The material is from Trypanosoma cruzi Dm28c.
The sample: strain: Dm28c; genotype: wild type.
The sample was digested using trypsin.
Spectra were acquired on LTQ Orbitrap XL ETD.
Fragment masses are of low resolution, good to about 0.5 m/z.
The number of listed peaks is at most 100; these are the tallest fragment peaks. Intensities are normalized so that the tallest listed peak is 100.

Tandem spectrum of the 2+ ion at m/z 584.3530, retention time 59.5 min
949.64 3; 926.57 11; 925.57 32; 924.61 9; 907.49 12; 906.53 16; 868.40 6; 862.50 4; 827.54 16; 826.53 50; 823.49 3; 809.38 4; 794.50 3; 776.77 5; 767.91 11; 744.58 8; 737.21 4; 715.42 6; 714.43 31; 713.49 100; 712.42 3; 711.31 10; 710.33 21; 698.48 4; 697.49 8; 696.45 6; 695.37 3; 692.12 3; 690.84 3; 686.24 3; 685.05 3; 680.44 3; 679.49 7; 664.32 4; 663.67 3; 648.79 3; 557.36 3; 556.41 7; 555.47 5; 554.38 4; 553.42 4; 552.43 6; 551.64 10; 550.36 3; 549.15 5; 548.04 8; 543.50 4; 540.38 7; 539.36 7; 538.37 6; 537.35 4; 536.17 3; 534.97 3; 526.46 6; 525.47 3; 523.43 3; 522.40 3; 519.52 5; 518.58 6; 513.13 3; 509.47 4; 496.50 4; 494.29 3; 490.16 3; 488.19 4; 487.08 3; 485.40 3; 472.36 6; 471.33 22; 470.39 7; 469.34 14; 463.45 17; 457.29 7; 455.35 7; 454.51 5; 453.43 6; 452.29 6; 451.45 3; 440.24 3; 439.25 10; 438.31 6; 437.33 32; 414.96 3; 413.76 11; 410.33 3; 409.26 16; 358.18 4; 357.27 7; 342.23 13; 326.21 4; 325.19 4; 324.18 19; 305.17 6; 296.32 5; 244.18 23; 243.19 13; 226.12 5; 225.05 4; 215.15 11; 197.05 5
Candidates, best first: {"EIVIELNLPK": "confident, 99%"}
Molecular formula: C54H94N12O16; Calculated monoisotopic mass: 1166.6911 Da; Share of listed intensity explained: 56%; Cleavages seen: 6 of 9; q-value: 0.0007; Source protein: Thiolase protein-like protein (TCDM_04889, V5BK66); Residues: 76-85; Organism: Trypanosoma cruzi
Labelled peaks:
m/z 713.49: y6
m/z 826.53: y7
m/z 437.33: b4-H2O
m/z 925.57: y8
m/z 714.43: y6+i
m/z 244.18: y2
m/z 471.33: y4
m/z 324.18: b3-H2O
m/z 463.45: y8²⁺
m/z 906.53: b8-H2O
m/z 827.54: y7+i
m/z 243.19: b2
m/z 342.23: b3
m/z 926.57: y8+i
m/z 215.15: a2
m/z 413.76: y7²⁺
m/z 924.61: b8
m/z 697.49: b6
m/z 357.27: y3
m/z 455.35: b4
m/z 679.49: b6-H2O
m/z 438.31: b4-H2O+i
m/z 472.36: y4+i
m/z 696.45: y6-NH3
m/z 698.48: b6+i
m/z 225.05: b2-H2O
m/z 680.44: b6-H2O+i
m/z 794.50: b7-NH3